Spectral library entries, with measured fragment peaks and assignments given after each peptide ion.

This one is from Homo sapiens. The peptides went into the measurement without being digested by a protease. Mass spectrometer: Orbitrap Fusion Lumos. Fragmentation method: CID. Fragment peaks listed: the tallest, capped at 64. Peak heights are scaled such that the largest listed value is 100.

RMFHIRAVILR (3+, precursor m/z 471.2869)
151.087	18	?
175.119	24	y1
178.264	32	?
223.107	29	?
251.102	15	?
272.643	14	?
376.654	20	?
389.198	15	?
397.710	40	?
409.207	79	?
412.159	17	?
412.277	15	y7-NH3(2+)
421.709	22	?
421.812	16	?
422.124	25	?
427.173	13	?
435.216	16	b3
435.331	14	?
440.222	23	?
443.527	22	?
443.861	61	?
444.194	90	?
448.238	25	b7-NH3(2+)
448.734	47	?
451.698	17	?
453.234	21	?
453.343	41	?
453.726	48	?
456.779	19	?
457.246	100	?
497.773	16	b8-NH3(2+)
500.358	20	y4
502.006	20	?
502.097	17	?
505.205	14	?
506.286	31	b8(2+)
513.230	30	?
526.586	13	?
531.240	64	?
532.243	82	?
548.832	37	?
550.224	53	?
554.310	17	b9-NH3(2+)
562.820	50	?
563.358	14	?
571.391	63	y5
572.274	52	b4
599.263	13	?
605.372	51	?
610.854	16	b10-NH3(2+)
619.369	50	b10(2+)
628.375	68	y10(2+)
631.219	25	?
632.217	40	?
655.412	29	?
659.178	19	?
676.901	53	?
681.267	36	?
690.366	61	?
710.465	29	y6-NH3
726.352	17	?
759.371	15	?
809.375	21	?
813.387	28	?
Probability correct: 0.99